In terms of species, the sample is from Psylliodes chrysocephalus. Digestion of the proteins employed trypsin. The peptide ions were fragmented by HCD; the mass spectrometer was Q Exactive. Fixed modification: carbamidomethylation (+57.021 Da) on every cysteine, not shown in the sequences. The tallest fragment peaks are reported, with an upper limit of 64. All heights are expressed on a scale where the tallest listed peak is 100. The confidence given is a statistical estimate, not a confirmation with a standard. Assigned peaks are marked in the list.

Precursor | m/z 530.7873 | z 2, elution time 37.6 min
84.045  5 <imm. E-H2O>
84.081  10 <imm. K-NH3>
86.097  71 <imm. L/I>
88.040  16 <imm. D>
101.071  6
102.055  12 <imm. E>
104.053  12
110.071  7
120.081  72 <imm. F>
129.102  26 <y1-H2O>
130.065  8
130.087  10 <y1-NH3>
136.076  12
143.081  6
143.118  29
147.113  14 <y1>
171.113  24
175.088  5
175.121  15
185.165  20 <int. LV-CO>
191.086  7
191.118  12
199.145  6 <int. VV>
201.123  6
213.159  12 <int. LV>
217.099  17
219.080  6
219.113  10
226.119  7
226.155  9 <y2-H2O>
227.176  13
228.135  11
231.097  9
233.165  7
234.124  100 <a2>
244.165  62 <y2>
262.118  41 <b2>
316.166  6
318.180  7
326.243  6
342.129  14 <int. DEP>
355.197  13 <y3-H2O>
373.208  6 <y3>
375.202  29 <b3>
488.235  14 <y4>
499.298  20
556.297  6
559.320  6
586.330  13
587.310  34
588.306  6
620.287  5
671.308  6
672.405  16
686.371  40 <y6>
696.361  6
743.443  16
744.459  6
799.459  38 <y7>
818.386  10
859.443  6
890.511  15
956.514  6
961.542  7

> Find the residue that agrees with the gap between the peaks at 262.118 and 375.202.
The residue matching the gap of 113.084 is leucine or isoleucine (L/I), residue mass 113.084.

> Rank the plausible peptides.
NFLVVDEPK [99%]
Likely also present: VAFALQNGLK [z=2] - b2 171.113, b3 318.180, y5 559.320, y6 672.405, y7 743.443, y8 890.511, y9 961.542